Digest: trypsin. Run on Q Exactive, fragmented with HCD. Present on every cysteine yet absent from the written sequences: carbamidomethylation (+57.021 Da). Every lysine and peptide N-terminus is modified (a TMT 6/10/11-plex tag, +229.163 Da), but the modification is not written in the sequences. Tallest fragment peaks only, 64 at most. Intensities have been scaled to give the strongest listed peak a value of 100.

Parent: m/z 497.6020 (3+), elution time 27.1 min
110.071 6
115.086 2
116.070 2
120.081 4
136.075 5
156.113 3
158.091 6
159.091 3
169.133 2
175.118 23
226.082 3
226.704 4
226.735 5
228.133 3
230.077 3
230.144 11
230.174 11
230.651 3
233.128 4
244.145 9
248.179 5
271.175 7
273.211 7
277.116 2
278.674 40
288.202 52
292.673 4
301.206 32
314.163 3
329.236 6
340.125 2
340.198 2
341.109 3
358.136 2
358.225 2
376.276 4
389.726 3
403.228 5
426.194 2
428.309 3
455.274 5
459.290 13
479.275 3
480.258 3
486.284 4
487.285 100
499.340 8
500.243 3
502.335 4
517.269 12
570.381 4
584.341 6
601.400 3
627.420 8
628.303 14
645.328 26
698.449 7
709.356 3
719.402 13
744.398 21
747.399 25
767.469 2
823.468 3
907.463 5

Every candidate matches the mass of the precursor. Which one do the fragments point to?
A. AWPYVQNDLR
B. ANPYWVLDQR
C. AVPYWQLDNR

Final answer: A, AWPYVQNDLR. Series b and y, matched ions: 11 for A, 2 for B and 4 for C.

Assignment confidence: 99%
Matched peaks: 136.08 [imm. Y]; 158.09 [y1-NH3]; 159.09 [imm. W]; 175.12 [y1]; 228.13 [int VQ]; 230.08 [int ND]; 230.17 [whole tag]; 271.18 [y2-NH3]; 273.21 [a1]; 288.20 [y2]; 301.21 [b1]; 314.16 [y5-H2O++]; 358.14 [int QND]; 403.23 [y3]; 459.29 [a2]; 487.29 [b2]; 500.24 [y4-NH3]; 517.27 [y4]; 584.34 [b3]; 628.30 [y5-NH3]; 645.33 [y5]; 719.40 [a4]; 744.40 [y6]; 747.40 [b4]; 907.46 [y7]